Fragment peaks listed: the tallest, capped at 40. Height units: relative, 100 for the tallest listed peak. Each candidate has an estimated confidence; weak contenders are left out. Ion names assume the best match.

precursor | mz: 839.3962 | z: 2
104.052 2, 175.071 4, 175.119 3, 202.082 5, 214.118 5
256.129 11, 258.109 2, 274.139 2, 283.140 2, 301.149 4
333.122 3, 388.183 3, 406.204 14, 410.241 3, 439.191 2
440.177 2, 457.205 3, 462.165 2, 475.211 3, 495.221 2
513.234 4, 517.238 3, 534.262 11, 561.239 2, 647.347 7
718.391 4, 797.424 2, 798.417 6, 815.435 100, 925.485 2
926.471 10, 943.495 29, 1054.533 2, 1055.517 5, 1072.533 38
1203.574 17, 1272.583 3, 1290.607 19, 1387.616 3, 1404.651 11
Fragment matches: 175.119 -> y1 +R | 406.204 -> y4 +GSS | 534.262 -> y5 +Q | 647.347 -> y6 +L | 718.391 -> y7 +A | 815.435 -> y8 +P | 943.495 -> y9 +Q | 1072.533 -> y10 +E | 1203.574 -> y11 +M | 1290.607 -> y12 +S | 1404.651 -> y13 +N | 175.071 -> b2 +SS | 274.139 -> b3 +V | 388.183 -> b4 +N | 475.211 -> b5 +S | 1272.583 -> b12 | 517.238 -> y5-NH3 | 797.424 -> y8-H2O | 798.417 -> y8-NH3 | 925.485 -> y9-H2O | 926.471 -> y9-NH3 | 1054.533 -> y10-H2O | 1055.517 -> y10-NH3 | 1387.616 -> y13-NH3 | 256.129 -> b3-H2O | 457.205 -> b5-H2O | 202.082 -> internal NS | 214.118 -> internal VN | 258.109 -> internal EQ | 283.140 -> internal SVN-H2O | 301.149 -> internal SVN | 333.122 -> internal NSM | 410.241 -> internal QPAL | 462.165 -> internal NSME | 104.052 -> Imm-M
Assignment: SSVNSMEQPALQGSSR (confidence 0.99)
Modified residues: none
Molecular formula: C66H112N22O27S
Precursor mass error: -0.6 ppm
Matched intensity: 97%
Bonds covered: 12 of 15
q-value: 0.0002
Observed mass: 1676.778 Da

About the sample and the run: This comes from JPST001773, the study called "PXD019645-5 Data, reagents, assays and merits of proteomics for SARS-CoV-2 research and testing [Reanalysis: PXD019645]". Peptides were produced with trypsin as the protease. Mass spectrometer: Orbitrap Fusion Lumos.